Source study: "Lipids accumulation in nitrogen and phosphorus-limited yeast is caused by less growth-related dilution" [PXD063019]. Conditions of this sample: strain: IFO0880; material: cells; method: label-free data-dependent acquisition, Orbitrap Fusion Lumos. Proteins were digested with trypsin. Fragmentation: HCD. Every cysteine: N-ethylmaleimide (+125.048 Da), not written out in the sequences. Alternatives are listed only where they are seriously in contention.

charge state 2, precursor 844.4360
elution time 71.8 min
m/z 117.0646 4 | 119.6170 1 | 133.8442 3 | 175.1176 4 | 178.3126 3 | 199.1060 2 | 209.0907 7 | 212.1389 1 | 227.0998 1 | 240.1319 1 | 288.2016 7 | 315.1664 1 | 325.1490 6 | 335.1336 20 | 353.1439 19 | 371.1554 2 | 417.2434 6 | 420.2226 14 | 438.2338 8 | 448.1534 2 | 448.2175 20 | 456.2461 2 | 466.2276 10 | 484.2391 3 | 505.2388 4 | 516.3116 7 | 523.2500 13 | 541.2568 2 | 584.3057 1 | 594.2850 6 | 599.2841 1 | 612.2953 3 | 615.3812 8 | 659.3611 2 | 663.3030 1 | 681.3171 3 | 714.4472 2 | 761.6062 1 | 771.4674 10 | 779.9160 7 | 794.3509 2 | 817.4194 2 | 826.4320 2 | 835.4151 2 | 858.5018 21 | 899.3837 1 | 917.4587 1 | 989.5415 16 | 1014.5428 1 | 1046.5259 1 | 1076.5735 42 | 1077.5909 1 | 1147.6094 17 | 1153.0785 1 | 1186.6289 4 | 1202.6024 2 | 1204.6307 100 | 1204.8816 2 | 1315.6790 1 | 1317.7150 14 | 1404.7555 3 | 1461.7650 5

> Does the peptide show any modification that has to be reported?
None to report.

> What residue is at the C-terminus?
R (arginine).

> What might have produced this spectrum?
EPGSIGASMSGVVVEIR (prob. 99%)

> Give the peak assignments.
175.12 [y1]; 199.11 [a2]; 209.09 [b2-H2O]; 227.10 [b2]; 288.20 [y2]; 315.17 [internal GSIG]; 353.14 [b4-H2O]; 371.16 [b4]; 417.24 [y3]; 456.25 [a5]; 466.23 [b5-H2O]; 484.24 [b5]; 516.31 [y4]; 523.25 [b6-H2O]; 541.26 [b6]; 584.31 [a7]; 594.29 [b7-H2O]; 612.30 [b7]; 615.38 [y5]; 659.36 [y13(2+)]; 681.32 [b8-H2O]; 714.45 [y6]; 771.47 [y7]; 779.92 [y16(2+)]; 858.50 [y8]; 899.38 [b10-H2O]; 989.54 [y9]; 1076.57 [y10]; 1147.61 [y11]; 1186.63 [y12-H2O]; 1204.63 [y12]; 1317.72 [y13]; 1404.76 [y14]; 1461.77 [y15]

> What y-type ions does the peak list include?
y1, y2, y3, y4, y5, y6, y7, y8, y9, y10, y11, y12, y13, y14, y15 and y16.

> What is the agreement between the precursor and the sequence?
By calculation the m/z is 844.4378, which means an error of -2.1 ppm.

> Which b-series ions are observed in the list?
b2, b4, b5, b6 and b7.

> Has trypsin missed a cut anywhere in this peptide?
There are none.